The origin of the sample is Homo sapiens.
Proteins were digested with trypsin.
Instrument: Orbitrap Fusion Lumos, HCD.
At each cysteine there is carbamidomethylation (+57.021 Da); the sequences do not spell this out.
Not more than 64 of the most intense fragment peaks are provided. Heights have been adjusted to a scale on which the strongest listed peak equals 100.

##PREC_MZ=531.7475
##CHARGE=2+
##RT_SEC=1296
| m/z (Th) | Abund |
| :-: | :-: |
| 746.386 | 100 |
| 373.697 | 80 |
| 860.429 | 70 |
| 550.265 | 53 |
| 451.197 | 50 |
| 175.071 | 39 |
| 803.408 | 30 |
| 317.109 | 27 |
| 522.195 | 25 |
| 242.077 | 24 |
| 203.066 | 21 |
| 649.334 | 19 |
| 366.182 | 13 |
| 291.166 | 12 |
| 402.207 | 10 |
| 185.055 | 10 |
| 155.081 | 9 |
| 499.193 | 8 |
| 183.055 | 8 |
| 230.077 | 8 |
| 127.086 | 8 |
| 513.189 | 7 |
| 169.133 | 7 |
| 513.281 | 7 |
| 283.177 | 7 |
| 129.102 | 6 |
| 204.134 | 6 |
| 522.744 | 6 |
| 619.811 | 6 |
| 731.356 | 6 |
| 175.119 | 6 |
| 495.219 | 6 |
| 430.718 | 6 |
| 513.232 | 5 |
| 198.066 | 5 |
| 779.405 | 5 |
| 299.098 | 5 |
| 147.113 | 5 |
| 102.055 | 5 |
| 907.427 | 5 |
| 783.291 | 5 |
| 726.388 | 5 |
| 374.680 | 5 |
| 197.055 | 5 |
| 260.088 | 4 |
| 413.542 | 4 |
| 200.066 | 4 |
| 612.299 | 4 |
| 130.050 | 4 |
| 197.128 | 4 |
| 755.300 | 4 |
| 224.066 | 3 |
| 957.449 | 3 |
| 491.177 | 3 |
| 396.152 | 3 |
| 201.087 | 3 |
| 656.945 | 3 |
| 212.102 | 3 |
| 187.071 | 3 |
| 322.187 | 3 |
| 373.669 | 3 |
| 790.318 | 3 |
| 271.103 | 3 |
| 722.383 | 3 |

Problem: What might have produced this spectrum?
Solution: DSNPVDKCK
Est. probability: 98%

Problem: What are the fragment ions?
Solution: 147.11 [y1], 550.27 [y4], 649.33 [y5], 746.39 [y6], 373.70 [y6^2], 860.43 [y7], 430.72 [y7^2], 203.07 [b2], 317.11 [b3], 513.23 [b5], 129.10 [y1-18], 185.06 [b2-18], 299.10 [b3-18], 396.15 [b4-18], 495.22 [b5-18], 175.07 [a2], 522.74 [p-18^2], 169.13 [internal PV-28], 197.13 [internal PV], 212.10 [internal NP]